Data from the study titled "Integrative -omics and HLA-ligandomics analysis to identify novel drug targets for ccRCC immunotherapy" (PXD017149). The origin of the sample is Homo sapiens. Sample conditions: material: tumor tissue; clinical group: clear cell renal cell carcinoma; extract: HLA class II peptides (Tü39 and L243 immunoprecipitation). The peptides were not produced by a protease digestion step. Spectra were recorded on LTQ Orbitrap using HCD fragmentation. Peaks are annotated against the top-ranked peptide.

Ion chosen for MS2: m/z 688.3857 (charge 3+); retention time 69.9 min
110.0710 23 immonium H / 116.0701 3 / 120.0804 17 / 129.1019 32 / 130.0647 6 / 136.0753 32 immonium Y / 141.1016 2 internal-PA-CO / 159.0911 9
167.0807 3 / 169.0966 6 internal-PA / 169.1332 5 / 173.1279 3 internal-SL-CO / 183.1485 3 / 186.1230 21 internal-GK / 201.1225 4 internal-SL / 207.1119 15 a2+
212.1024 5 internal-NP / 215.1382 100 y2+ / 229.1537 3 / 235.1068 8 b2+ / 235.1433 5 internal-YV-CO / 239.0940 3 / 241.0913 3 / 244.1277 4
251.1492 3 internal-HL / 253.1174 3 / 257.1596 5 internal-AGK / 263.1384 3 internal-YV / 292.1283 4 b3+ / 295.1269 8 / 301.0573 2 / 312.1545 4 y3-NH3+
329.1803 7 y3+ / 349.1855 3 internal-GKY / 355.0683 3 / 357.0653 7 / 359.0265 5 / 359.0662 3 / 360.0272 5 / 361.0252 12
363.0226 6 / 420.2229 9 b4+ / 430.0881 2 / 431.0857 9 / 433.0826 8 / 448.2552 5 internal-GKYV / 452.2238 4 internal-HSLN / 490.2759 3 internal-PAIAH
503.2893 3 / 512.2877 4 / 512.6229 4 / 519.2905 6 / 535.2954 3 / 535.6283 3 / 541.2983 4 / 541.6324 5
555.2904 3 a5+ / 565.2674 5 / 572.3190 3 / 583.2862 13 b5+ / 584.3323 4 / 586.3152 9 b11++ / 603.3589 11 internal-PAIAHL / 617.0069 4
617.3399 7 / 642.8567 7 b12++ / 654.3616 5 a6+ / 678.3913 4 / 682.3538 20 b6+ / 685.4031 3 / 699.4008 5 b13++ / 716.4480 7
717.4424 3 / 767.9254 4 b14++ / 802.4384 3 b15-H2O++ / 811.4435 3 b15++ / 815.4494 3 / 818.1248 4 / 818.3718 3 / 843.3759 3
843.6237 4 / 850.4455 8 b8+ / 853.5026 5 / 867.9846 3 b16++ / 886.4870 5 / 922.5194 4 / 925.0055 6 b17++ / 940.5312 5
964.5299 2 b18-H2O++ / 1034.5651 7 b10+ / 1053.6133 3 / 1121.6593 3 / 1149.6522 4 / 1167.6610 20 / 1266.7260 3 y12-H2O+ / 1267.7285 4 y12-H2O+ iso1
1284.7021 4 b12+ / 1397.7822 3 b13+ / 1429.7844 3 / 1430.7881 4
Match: YAGKYVPAIAHLIHSLNPV (high, 99%)
PTMs: none
Theoretical neutral mass: 2062.1364 Da
Share of listed intensity explained: 56%
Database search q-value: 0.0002
Protein's organism: Homo sapiens
Observed mass: 2062.135 Da